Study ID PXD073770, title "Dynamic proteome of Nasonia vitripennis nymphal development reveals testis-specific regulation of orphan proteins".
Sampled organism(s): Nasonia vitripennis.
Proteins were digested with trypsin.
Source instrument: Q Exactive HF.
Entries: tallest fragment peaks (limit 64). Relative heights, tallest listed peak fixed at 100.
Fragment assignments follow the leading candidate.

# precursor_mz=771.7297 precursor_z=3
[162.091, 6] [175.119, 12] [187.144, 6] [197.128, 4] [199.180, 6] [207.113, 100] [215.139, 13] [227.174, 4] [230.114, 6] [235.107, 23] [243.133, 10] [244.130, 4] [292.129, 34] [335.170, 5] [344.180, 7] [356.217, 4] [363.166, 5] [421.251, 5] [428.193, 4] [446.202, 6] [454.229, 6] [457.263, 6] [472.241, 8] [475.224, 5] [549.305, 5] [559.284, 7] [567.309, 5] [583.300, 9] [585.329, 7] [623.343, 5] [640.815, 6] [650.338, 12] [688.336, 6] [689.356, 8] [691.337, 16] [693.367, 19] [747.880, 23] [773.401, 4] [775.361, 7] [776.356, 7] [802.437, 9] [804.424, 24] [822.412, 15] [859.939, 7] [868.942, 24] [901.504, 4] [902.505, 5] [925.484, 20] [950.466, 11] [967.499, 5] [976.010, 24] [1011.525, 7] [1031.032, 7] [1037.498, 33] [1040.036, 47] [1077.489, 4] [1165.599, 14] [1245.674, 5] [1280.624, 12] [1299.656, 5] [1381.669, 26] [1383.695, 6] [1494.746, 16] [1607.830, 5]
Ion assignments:
207.113,a2
1040.036,y19(2+)
292.129,b3
1037.498,y9
1381.669,y12
868.942,y15(2+)
976.010,y17(2+)
804.424,y14(2+)
235.107,b2
747.880,y13(2+)
925.484,y16(2+)
693.367,y6
691.337,y12(2+)
1494.746,y13
822.412,y7
1165.599,y10
215.139,internal TL
1280.624,y11
175.119,y1
950.466,y8
243.133,internal LE
583.300,y10(2+)
1031.032,y19-H2O(2+)
1011.525,y18(2+)
344.180,internal TLE
559.284,b6-H2O
859.939,y15-H2O(2+)
457.263,internal TLEI
230.114,internal GAT
199.180,internal II-CO
688.336,b7-H2O
640.815,y11(2+)
187.144,internal TL-CO
446.202,b5-H2O
335.170,a4
363.166,b4
421.251,y3
1607.830,y14
967.499,y17-NH3(2+)
227.174,internal II
356.217,internal LEI
197.128,internal TL-H2O
244.130,internal DK
Best hit: SFGATLEIITDKSQEGSQFVR
Probability: 0.99
Mods: none
Chemical formula: C101H161N27O35
Error: +1.0 ppm
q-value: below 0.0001
Protein: Eukaryotic peptide chain release factor subunit 1 (100118208, A0A7M7H6Y0)
Position in protein: 384-404
Order not shown by the fragments: S1-F2, G16-Q18, F19-V20